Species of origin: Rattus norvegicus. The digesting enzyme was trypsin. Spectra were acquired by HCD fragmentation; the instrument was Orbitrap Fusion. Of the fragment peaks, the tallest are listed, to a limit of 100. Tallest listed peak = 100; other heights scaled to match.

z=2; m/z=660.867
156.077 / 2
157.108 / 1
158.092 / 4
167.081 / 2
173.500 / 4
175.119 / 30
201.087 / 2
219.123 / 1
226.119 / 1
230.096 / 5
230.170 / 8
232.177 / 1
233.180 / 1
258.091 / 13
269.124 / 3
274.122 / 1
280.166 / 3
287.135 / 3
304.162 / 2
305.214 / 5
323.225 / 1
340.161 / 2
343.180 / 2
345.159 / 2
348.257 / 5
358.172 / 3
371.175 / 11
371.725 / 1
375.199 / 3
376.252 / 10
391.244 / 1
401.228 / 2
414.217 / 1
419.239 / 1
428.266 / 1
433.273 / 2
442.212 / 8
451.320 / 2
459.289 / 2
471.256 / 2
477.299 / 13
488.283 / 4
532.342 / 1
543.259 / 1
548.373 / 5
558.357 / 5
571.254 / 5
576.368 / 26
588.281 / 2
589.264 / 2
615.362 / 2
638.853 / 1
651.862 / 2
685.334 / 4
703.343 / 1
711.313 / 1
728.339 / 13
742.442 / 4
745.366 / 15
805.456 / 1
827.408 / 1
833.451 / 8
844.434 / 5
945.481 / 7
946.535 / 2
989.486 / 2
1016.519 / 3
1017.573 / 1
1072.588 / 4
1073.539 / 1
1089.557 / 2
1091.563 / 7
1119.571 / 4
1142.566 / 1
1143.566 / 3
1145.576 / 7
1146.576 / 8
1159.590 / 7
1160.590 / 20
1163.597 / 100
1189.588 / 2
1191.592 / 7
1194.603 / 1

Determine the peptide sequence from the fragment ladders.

The precursor at m/z 660.867, charge 2+, has a neutral mass of 1319.719 Da.

y series, read from the C-terminus, beginning at water plus a proton (19.018):
y1 175.119: +156.101 = R
y2 304.162: +129.043 = E
y3 375.199: +71.037 = A
y4 488.283: +113.084 = L/I
y6 745.366: +257.083 = possibly C(+57.02) + P, or E + Q (order not shown)
y7 844.434: +99.068 = V
y8 945.481: +101.047 = T
Going from the last y ion to the whole peptide (MH+): 375.25 = A with the terminal +304.21

b ions read from the N-terminal end; the starting point is a proton (1.007):
b1 376.252: +375.245 = A with the terminal +304.21
b2 477.299: +101.047 = T
b3 576.368: +99.069 = V
b5 833.451: +257.083 = possibly C(+57.02) + P, or E + Q (order not shown)
b6 946.535: +113.084 = L/I
b7 1017.573: +71.038 = A
Delta mass, final b ion to full peptide (MH+ minus water): 285.14 = possibly E + R, or V + W (order not shown)

These singly charged ions give only part of the sequence: [TMTpro]-ATV[257.083 Da]LAER. Each L may be isoleucine.

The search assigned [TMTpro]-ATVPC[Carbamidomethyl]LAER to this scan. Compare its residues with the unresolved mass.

PC[Carbamidomethyl] accounts for the 257.083 gap (calc. 257.083).
Its calculated mass is 1319.719 Da, and the precursor gives 1319.719.

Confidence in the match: confident
Peak identities: y1 (175.119) | y2 (304.162) | y3 (375.199) | y4 (488.283) | y6 (745.366) | y7 (844.434) | y8 (945.481) | b1 (376.252) | b2 (477.299) | b3 (576.368) | b5 (833.451) | b6 (946.535) | b7 (1017.573) | y1-H2O (157.108) | y1-NH3 (158.092) | y2-NH3 (287.135) | y3-NH3 (358.172) | y4-NH3 (471.256) | y6-NH3 (728.339) | y7-NH3 (827.408) | b2-H2O (459.289) | b3-H2O (558.357) | a1 (348.257) | a3 (548.373) | a5 (805.456) | precursor-H2O²⁺ (651.862) | internal-C[Carbamidomethyl]LA (345.159) | internal-PC[Carbamidomethyl]L (371.175) | internal-PC[Carbamidomethyl]LA (442.212) | internal-PC[Carbamidomethyl]LAE (571.254) | tag ion (305.214)